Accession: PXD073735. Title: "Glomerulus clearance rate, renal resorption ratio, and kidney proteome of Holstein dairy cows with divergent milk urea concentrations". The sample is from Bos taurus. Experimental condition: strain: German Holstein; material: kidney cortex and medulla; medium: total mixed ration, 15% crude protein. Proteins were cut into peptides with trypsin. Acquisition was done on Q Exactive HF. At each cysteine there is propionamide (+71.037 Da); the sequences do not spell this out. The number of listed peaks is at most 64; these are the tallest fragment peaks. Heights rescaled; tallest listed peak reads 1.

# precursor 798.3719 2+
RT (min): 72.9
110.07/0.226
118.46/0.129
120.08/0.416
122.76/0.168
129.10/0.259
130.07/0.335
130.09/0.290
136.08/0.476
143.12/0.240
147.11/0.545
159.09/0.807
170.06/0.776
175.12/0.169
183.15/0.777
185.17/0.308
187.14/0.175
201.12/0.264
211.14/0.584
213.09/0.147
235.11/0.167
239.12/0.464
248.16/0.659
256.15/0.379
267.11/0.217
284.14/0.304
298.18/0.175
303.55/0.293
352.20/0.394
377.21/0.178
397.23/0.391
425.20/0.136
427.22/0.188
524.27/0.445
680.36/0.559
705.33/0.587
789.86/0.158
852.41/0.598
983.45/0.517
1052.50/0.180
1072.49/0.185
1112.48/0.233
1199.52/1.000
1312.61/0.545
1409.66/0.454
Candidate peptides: {"WPLSEMGDGVFETK": "99%"}
Modified residues: none; Share of listed intensity explained: 70%; Protein: Glyoxalase domain-containing protein 4 (GLOD4, A0AAF6DM94); Position in protein: 105-118; Species: Bos taurus; Precursor neutral mass: 1594.729 Da
Fragment annotation:
120.08 → imm(F)
129.10 → y1-H2O
130.09 → y1-NH3
147.11 → y1
159.09 → imm(W)
183.15 → internal PL-CO
201.12 → internal LS
211.14 → internal PL
248.16 → y2
256.15 → a2
284.14 → b2
298.18 → internal PLS
377.21 → y3
397.23 → b3
427.22 → internal PLSE
524.27 → y4
680.36 → y6
705.33 → y13²⁺
789.86 → prec-NH3²⁺
852.41 → y8
983.45 → y9
1072.49 → b10
1112.48 → y10
1199.52 → y11
1312.61 → y12
1409.66 → y13